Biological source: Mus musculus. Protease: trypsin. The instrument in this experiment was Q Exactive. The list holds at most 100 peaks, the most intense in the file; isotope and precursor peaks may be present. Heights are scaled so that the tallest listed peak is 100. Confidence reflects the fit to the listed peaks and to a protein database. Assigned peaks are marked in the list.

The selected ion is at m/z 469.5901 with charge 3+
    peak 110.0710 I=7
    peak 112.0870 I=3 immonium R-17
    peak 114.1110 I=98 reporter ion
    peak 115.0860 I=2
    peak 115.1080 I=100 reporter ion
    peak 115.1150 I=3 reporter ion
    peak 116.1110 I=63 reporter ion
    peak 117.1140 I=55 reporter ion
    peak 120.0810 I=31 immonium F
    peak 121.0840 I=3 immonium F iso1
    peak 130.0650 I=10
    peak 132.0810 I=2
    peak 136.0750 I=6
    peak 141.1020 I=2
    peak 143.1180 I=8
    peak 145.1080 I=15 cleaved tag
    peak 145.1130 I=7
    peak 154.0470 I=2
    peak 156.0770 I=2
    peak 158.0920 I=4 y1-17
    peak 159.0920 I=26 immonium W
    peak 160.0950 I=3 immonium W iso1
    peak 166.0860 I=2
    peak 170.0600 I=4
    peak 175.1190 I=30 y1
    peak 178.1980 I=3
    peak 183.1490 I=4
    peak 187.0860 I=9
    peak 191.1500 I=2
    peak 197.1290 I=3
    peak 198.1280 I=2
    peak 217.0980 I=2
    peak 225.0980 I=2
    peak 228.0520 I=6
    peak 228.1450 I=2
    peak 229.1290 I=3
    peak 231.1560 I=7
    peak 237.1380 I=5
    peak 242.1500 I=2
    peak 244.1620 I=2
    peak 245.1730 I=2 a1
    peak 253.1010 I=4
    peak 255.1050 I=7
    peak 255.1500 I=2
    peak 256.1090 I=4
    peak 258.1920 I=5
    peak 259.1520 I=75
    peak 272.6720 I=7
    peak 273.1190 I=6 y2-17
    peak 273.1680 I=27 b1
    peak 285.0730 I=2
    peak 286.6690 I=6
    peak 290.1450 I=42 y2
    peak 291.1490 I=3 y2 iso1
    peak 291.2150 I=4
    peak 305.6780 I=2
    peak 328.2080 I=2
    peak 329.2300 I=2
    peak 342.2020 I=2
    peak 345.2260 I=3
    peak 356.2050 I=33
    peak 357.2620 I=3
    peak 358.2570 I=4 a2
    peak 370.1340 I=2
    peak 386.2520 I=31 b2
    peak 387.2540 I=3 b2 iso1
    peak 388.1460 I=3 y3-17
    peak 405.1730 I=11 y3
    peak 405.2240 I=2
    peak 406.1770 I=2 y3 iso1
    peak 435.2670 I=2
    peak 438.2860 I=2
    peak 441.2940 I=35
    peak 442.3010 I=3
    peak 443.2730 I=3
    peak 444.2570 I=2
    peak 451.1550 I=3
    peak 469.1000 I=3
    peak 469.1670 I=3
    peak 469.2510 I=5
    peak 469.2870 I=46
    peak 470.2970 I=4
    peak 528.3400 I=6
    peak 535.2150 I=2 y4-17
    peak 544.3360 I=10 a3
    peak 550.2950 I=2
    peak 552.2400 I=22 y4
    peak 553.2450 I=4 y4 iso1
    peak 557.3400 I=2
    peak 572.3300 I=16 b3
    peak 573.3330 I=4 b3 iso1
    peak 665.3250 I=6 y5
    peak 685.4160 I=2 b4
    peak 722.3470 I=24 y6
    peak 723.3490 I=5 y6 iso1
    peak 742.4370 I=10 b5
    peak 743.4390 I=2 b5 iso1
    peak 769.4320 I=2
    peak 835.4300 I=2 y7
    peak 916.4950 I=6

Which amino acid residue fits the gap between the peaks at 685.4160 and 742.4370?
The residue matching the gap of 57.0210 is glycine (G), residue mass 57.0215.

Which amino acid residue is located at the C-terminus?
Arginine (R)

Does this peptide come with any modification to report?
Yes, it bears an iTRAQ 4-plex tag on the N-terminus.

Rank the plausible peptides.
[+144.1021]-QIWLGLFDDR
Match confidence: very high, 99%

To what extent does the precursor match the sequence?
The expected m/z is 469.5898, making the error +0.6 ppm.

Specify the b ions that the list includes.
b1, b2, b3, b4 and b5.

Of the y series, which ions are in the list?
y1, y2, y3, y4, y5, y6 and y7.

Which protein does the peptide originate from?
Arf-GAP domain and FG repeat-containing protein 1 (Agfg1, Q8K2K6), residues 91 to 100.